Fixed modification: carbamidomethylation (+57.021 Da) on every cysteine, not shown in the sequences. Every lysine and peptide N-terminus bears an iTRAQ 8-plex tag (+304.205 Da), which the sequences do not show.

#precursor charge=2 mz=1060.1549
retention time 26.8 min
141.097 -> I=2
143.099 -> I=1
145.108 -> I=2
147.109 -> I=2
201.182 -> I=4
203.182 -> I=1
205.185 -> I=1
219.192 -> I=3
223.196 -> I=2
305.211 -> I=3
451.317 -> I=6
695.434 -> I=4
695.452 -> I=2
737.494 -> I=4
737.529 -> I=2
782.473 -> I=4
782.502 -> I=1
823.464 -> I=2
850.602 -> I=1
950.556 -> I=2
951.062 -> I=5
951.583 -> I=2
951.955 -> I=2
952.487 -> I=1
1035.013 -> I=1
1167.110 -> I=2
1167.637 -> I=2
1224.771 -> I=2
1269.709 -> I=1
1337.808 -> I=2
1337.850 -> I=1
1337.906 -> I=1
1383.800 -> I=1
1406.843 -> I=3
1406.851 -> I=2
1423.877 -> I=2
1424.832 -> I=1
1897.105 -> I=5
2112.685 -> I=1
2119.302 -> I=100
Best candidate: KLTCIISPFK
Probability correct: 0.90
Mods: only the fixed ones
Chemical formula: C77[13C]21H167N22[15N]3O23S
Precursor mass error: -2.4 ppm
Cleavages seen: 5 of 9
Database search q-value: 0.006
Residues whose order the peaks leave open: K1-L2, T3-I5, P8-F9
Matched peaks: intact tag at 305.211; y1 at 451.317; y3 at 695.434; y4 at 782.473; b2 at 850.602; b5 at 1224.771; y8 at 1269.709; b6 at 1337.850; b7-H2O at 1406.851; precursor at 2119.302

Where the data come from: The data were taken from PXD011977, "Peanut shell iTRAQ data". The sample originates from Arachis hypogaea. Recorded for this sample: run type: fraction series; material: shell; extract: high-pH reversed-phase peptide fraction; itraq channels: mixed treatment conditions. Protease: trypsin. The mass spectrometer was TripleTOF 5600.